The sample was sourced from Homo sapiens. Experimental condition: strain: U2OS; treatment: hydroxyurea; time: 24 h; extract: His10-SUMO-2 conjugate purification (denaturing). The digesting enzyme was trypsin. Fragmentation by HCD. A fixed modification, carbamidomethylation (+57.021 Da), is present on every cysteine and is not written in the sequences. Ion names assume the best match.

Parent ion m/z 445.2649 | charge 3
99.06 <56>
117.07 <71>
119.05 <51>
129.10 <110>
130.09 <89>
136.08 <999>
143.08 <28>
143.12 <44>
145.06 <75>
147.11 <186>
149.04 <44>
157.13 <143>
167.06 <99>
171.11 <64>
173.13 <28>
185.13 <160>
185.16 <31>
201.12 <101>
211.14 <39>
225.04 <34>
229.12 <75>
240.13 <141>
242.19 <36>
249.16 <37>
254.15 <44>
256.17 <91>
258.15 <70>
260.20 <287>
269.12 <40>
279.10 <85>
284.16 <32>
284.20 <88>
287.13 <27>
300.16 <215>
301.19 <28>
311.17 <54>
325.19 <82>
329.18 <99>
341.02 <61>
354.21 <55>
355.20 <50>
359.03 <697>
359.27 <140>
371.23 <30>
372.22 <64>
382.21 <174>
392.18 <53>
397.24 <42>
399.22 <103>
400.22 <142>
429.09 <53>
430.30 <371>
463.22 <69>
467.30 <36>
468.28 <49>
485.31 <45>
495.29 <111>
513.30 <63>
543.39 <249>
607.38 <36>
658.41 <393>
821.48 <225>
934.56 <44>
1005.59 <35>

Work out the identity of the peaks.
  147.11 y1 +K
  260.20 y2 +L
  359.27 y3 +V
  430.30 y4 +A
  543.39 y5 +L
  658.41 y6 +D
  821.48 y7 +Y
  934.56 y8 +L
  1005.59 y9 +A
  397.24 y11³⁺ +LA
  145.06 b2 +GS
  258.15 b3 +L
  329.18 b4 +A
  400.22 b5 +A
  513.30 b6 +L
  129.10 y1-H2O
  130.09 y1-NH3
  242.19 y2-H2O
  240.13 b3-H2O
  311.17 b4-H2O
  382.21 b5-H2O
  495.29 b6-H2O
  117.07 a2
  301.19 a4
  372.22 a5
  485.31 a6
  143.08 internal-AA
  143.12 internal-AV-CO
  157.13 internal-LA-CO
  171.11 internal-AV
  173.13 internal-SL-CO
  185.13 internal-LA
  201.12 internal-SL
  229.12 internal-DL
  256.17 internal-LAA
  279.10 internal-YD
  284.20 internal-LAV
  300.16 internal-DLA
  392.18 internal-LYD
  399.22 internal-DLAV
  463.22 internal-ALYD
  136.08 immonium Y

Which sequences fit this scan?
GSLAALYDLAVLK, probability 99%